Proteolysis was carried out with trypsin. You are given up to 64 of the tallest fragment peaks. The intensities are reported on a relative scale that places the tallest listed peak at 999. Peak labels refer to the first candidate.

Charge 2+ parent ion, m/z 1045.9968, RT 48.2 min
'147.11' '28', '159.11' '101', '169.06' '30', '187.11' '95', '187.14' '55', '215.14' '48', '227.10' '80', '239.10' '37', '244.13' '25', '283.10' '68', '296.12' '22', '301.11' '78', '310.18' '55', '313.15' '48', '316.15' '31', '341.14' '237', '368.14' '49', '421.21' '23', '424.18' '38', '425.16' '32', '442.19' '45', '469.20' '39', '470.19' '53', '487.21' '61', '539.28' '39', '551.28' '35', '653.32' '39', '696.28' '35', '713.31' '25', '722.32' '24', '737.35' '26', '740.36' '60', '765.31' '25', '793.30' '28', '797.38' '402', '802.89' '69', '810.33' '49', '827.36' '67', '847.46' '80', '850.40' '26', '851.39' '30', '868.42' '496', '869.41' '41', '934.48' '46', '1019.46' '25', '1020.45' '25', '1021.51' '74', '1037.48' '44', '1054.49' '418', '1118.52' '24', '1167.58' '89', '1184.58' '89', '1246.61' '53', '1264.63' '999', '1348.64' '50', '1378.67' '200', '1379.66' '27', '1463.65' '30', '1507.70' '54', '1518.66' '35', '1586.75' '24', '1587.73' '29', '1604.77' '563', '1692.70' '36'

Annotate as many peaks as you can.
a2: 159.11
b2: 187.11
int PE: 227.10
int EGN-H2O: 283.10
int EGN: 301.11
y2: 310.18
b3: 316.15
int NPE: 341.14
y3-NH3: 421.21
b5-H2O: 469.20
b5-NH3: 470.19
b5: 487.21
y4: 539.28
int PENPL: 551.28
y5: 653.32
b7-NH3: 696.28
b7: 713.31
y6: 740.36
y7: 797.38
y14(2+): 802.89
b8-NH3: 810.33
b8: 827.36
y8-H2O: 850.40
y8-NH3: 851.39
y8: 868.42
b10-NH3: 1020.45
b10: 1037.48
y9: 1054.49
y10: 1167.58
y11-H2O: 1246.61
y11: 1264.63
y12: 1378.67
y13: 1507.70
y14-H2O: 1586.75
y14-NH3: 1587.73
y14: 1604.77

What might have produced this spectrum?
SVEGNPENPLWAGSNTQYK [99%]

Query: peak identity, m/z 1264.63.
The peak at m/z 1264.63 belongs to y11, i.e. the last 11 residues (PLWAGSNTQYK), charge 1+.

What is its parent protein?
non-specific serine/threonine protein kinase (SMACR_00815, A0A8S8ZXH6), residues 169 to 187.

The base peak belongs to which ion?
m/z 1264.63 represents y11, namely the last 11 residues (PLWAGSNTQYK), charge 1+.

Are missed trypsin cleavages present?
None present.